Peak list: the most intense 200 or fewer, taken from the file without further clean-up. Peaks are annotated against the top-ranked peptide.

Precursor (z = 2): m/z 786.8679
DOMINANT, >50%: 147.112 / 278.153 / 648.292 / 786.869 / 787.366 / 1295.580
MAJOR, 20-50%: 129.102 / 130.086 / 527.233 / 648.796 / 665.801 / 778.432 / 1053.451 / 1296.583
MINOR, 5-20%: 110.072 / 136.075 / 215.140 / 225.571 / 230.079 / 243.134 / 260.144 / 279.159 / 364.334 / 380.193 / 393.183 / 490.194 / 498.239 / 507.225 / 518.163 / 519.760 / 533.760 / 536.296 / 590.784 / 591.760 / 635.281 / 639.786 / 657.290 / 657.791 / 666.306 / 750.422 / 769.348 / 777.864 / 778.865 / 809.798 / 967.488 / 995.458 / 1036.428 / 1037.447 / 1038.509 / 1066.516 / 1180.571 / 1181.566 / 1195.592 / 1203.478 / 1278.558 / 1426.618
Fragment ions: 147.112 is y1 +K | 278.153 is y2 +M | 393.183 is y3 +D | 507.225 is y4 +N | 635.281 is y6 +GA | 1037.447 is y9 +LEC(cam) | 665.801 is y11(2+) +HR | 243.134 is b2 +LE | 380.193 is b3 +H | 536.296 is b4 +R | 778.432 is b6 +LE | 995.458 is b8 +C(cam)G | 498.239 is b8(2+) | 1066.516 is b9 +A | 533.760 is b9(2+) | 1180.571 is b10 +N | 590.784 is b10(2+) | 1295.580 is b11 +D | 648.292 is b11(2+) | 1426.618 is b12 +M | 129.102 is y1-H2O | 130.086 is y1-NH3 | 260.144 is y2-H2O | 490.194 is y4-NH3 | 657.290 is y11-NH3(2+) | 1278.558 is b11-NH3 | 639.786 is b11-NH3(2+) | 215.140 is a2 | 750.422 is a6 | 1038.509 is a9 | 777.864 is precursor-H2O(2+) | 786.869 is precursor(2+) | 230.079 is int(ND) | 110.072 is immonium H | 279.159 is y2 iso1 | 648.796 is b11(2+) iso1 | 657.791 is y11-NH3(2+) iso1 | 666.306 is y11(2+) iso1 | 787.366 is precursor(2+) iso1 | 1181.566 is b10 iso1 | 1296.583 is b11 iso1
First choice: LEHRLEC(cam)GANDMK, 99%
PTMs: carbamidomethylation on C7 | Molecular formula: C63H105N21O22S2 | Explained intensity: 87% | Bond coverage: 10 of 12 | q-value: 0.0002 | From protein: Uromodulin (UMOD, P07911) | Species: Homo sapiens | Observed mass: 1571.721 Da | Peptide ends: one end was not made by the enzyme

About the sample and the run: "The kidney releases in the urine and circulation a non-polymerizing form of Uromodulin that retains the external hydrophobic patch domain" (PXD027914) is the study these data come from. The sample was prepared from Homo sapiens. Recorded for this sample: material: urine; method: Orbitrap Exploris 480, FAIMS 3 compensation voltages, 180 min gradient. The protease used was trypsin. Tandem mass spectra were obtained by HCD.